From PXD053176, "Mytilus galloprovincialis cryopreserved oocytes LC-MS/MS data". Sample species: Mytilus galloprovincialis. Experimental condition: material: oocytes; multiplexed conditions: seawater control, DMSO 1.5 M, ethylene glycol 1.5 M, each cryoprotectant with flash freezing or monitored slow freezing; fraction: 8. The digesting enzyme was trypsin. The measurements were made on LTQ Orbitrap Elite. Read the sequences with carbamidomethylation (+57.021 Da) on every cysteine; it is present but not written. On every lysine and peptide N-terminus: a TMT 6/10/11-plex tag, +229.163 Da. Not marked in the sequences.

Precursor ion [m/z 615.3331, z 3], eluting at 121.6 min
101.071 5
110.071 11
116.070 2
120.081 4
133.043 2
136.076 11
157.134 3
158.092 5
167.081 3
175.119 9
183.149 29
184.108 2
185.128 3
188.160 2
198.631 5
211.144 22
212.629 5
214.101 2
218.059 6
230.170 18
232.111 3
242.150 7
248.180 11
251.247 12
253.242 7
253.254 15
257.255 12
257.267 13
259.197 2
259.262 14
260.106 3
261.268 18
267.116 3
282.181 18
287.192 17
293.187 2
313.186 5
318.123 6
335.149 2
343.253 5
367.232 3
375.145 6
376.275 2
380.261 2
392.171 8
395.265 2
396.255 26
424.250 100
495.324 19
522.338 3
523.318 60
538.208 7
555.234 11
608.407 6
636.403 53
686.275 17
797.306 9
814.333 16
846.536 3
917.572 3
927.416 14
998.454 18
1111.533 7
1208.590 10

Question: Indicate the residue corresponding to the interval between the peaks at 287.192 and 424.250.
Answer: Subtraction gives 137.058, which matches the residue mass of histidine (H) (137.059).

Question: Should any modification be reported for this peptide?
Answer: No, none to report.

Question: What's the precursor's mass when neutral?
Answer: 1842.977 Da, the result of (m/z minus 1.00728) times 3.

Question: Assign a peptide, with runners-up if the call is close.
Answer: {"GHVLPLALQMYGCR": "99%"}

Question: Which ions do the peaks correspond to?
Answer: 424.250 = b2 | 523.318 = b3 | 636.403 = b4 | 183.149 = LP-CO internal | 396.255 = a2 | 211.144 = LP internal | 495.324 = a3 | 282.181 = PLA internal | 230.170 = cleaved tag | 998.454 = y8 | 287.192 = b1 | 686.275 = y5 | 814.333 = y6 | 927.416 = y7 | 555.234 = y4 | 110.071 = imm(H) | 136.076 = imm(Y) | 1208.590 = y10 | 797.306 = y6-NH3 | 175.119 = y1 | 392.171 = y3 | 1111.533 = y9 | 242.150 = LQ internal | 538.208 = y4-NH3 | 608.407 = a4 | 375.145 = y3-NH3 | 318.123 = y2-NH3 | 218.059 = GC internal | 212.629 = b2++ | 101.071 = imm(Q) | 313.186 = ALQ internal | 158.092 = y1-NH3 | 185.128 = LA internal | 157.134 = LA-CO internal | 260.106 = QM internal | 232.111 = QM-CO internal | 367.232 = b5++ | 917.572 = b7 | 846.536 = b6 | 133.043 = imm(C(cam)) | 395.265 = LPLA internal | 335.149 = y2 | 259.197 = a1